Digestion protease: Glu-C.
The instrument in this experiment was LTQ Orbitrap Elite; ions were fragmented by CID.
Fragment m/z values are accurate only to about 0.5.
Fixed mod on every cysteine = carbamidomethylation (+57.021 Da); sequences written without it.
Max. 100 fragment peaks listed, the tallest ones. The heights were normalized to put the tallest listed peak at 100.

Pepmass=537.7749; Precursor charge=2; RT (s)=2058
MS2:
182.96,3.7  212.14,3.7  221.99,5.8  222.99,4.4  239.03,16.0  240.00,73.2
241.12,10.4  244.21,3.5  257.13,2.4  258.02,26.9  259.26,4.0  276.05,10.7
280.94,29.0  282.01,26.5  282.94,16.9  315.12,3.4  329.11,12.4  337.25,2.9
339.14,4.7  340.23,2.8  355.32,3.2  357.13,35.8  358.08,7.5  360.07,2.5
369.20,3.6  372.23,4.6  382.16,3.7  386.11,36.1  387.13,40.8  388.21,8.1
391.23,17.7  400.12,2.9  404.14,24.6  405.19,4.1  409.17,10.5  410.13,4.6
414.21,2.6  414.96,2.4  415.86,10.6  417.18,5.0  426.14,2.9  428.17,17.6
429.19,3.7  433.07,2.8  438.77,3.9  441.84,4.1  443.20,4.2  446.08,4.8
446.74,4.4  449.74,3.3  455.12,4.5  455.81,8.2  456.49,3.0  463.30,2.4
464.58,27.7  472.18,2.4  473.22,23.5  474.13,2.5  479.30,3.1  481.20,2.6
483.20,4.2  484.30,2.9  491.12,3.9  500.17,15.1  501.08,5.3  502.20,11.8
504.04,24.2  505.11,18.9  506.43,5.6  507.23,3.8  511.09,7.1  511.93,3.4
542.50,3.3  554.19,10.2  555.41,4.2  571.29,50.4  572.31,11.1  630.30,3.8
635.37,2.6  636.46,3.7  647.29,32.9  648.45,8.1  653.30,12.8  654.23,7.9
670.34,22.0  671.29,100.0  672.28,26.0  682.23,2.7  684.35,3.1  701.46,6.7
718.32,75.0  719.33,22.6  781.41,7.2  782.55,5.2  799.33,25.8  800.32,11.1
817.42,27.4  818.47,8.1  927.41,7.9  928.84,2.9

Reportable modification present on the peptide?
Yes, it has acetylation on the N-terminus.

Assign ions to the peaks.
276.05 (y2 +KE), 404.14 (y3 +Q), 647.29 (y5 +KD), 718.32 (y6 +A), 817.42 (y7 +V), 409.17 (y7^2+), 473.22 (y8^2+ +Q), 258.02 (b2 +(ac)-SQ), 357.13 (b3 +V), 428.17 (b4 +A), 671.29 (b6 +KD), 799.33 (b7 +Q), 387.13 (y3-NH3), 502.20 (y4-NH3), 630.30 (y5-NH3), 240.00 (b2-H2O), 339.14 (b3-H2O), 653.30 (b6-H2O), 781.41 (b7-H2O), 329.11 (a3), 358.08 (b3 isotope), 388.21 (y3-NH3 isotope), 405.19 (y3 isotope), 429.19 (b4 isotope), 648.45 (y5 isotope), 672.28 (b6 isotope), 719.33 (y6 isotope), 800.32 (b7 isotope), 818.47 (y7 isotope)

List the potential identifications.
1. (ac)-SQVAKDQKE, 0.99

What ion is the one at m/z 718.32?
Peak at m/z 718.32, assigned y6: the last 6 residues (AKDQKE), charge 1+.

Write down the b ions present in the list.
b2, b3, b4, b6 and b7.

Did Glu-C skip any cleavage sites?
None were missed.